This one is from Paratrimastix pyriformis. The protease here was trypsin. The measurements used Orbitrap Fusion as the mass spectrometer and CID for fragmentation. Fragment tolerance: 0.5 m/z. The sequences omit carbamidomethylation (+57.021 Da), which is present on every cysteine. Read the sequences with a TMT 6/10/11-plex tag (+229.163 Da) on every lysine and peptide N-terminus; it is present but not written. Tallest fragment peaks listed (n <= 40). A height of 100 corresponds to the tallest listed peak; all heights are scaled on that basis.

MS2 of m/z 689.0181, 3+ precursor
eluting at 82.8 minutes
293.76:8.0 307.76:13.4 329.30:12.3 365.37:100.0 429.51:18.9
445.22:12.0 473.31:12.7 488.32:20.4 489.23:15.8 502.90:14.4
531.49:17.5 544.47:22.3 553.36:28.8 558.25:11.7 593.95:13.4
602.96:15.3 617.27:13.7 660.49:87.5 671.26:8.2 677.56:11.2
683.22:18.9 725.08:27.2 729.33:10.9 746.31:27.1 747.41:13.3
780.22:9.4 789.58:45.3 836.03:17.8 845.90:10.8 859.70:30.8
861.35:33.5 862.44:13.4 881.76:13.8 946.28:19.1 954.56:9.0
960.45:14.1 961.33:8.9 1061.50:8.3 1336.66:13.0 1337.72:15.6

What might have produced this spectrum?
RVEDQFTVDEELAER (prob. 99%)

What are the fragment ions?
b4^2 365.37; b9^2 660.49; b11^2 789.58; y7 861.35; b7^2 553.36; b10^2 725.08; y6 746.31; b7-H2O^2 544.47; y4 488.32; b14^2 946.28; p-H2O^3 683.22; b5^2 429.51; y9^2 531.49; b8^2 602.96; b6^2 502.90; y8 960.45; b13^2 881.76; y5 617.27; y7 M+1 862.44; b3^2 307.76; b8-H2O^2 593.95; y6 M+1 747.41; y11 1336.66; b4 729.33; b12^2 845.90; y8 M+1 961.33; y9 1061.50

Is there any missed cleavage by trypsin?
Yes, 1; the enzyme did not cut after R1.

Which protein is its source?
RNA-binding motif protein (PAPYR_2334, A0ABQ8UWZ7), residues 242 to 256.

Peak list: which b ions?
b3, b4, b5, b6, b7, b8, b9, b10, b11, b12, b13 and b14.

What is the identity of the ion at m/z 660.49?
For m/z 660.49, the assignment is b9^2: the first 9 residues (RVEDQFTVD), charge 2+.